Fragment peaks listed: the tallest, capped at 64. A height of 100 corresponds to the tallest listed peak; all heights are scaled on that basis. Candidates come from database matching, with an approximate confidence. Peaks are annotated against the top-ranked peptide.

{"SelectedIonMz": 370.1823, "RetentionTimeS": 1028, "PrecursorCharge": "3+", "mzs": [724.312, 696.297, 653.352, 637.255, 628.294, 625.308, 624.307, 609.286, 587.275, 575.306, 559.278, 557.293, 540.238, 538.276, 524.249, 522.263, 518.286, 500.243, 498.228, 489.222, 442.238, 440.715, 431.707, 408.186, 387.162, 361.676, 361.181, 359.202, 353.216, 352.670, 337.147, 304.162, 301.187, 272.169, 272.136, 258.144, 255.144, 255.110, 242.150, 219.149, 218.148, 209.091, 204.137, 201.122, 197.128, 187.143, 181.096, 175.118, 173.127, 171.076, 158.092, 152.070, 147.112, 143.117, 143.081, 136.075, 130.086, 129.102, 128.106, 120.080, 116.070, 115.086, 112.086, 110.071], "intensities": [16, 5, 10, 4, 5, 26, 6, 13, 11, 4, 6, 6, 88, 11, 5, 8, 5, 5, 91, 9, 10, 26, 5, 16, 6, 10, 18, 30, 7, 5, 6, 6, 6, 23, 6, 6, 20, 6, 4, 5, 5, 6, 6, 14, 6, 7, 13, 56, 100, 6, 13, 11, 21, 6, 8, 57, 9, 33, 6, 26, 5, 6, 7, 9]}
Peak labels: imm(R-NH3) (112.09); imm(Y) (136.08); y1-NH3 (158.09); y1 (175.12); a2 (201.12); y2-NH3 (255.14); y2 (272.17); y3 (359.20); internal DRD (387.16); y7-H2O²⁺ (431.71); y7²⁺ (440.72); y8-H2O²⁺ (489.22); y8²⁺ (498.23); b4 (500.24); y4 (522.26); a5 (559.28); b5 (587.28)
Matches:
- IDRDSYSPR - near certain, 99%
Theoretical neutral mass: 1107.5309 Da; Precursor mass error: -5.2 ppm; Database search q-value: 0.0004; Precursor neutral mass: 1107.525 Da; Residues the ladder does not order: R3-D4

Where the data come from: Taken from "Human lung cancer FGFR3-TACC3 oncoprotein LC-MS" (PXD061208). The sample was obtained from Homo sapiens. Sample details: strain: A549; material: cell lysate immunoprecipitate; extract: anti-FLAG immunoprecipitation. The proteins had been digested by trypsin. Instrument: Orbitrap Exploris 480, HCD.